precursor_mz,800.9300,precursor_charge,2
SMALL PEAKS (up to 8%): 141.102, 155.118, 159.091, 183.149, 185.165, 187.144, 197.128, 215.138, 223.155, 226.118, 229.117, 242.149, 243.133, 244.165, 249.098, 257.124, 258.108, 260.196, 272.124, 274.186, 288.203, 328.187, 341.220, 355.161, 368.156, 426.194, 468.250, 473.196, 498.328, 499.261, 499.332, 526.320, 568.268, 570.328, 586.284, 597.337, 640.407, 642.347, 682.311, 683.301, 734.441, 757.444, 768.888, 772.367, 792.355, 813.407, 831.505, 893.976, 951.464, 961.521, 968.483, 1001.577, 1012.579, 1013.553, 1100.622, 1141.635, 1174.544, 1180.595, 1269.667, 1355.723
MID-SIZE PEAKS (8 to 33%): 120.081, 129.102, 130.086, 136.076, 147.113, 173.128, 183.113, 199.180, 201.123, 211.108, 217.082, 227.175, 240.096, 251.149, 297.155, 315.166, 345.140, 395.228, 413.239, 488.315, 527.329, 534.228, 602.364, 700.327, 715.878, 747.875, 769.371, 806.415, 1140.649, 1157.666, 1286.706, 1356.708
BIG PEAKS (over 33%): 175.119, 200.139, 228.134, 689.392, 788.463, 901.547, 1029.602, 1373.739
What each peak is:
175.119 y1
274.186 y2
488.315 y4
602.364 y5
689.392 y6
788.463 y7
901.547 y8
1029.602 y9
1157.666 y10
1286.706 y11
1373.739 y12
228.134 b2
315.166 b3
700.327 b6
813.407 b7
1012.579 y9-NH3
570.328 y10-H2O 2+
1269.667 y11-NH3
1355.723 y12-H2O
1356.708 y12-NH3
211.108 b2-NH3
297.155 b3-H2O
426.194 b4-H2O
682.311 b6-H2O
683.301 b6-NH3
200.139 a2
173.128 internal-LS-CO
183.113 internal-LS-H2O
187.144 internal-TL-CO
197.128 internal-TL-H2O
201.123 internal-LS
215.138 internal-TL
217.082 internal-SE
240.096 internal-EQ-H2O
242.149 internal-QI
257.124 internal-QQ
258.108 internal-EQ
341.220 internal-QIV
345.140 internal-SEQ
473.196 internal-SEQQ
Likeliest peptide: NLSEQQIVSNTLVR
Est. probability: 99%
Elemental formula: C67H117N21O24
Mass error: -7.9 ppm
Backbone bonds with an ion: 11 of 13
Source protein: Eukaryotic translation initiation factor 4 gamma 1 (EIF4G1, Q04637)
Species: Homo sapiens
Order taken from the database: N1-L2, T11-L12

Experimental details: The sample was sourced from Homo sapiens. Recorded for this sample: run type: fraction series; strain: HEK293; material: cells; dose: 250 µg peptide; fraction: 04. The experiment used HCD for fragmentation.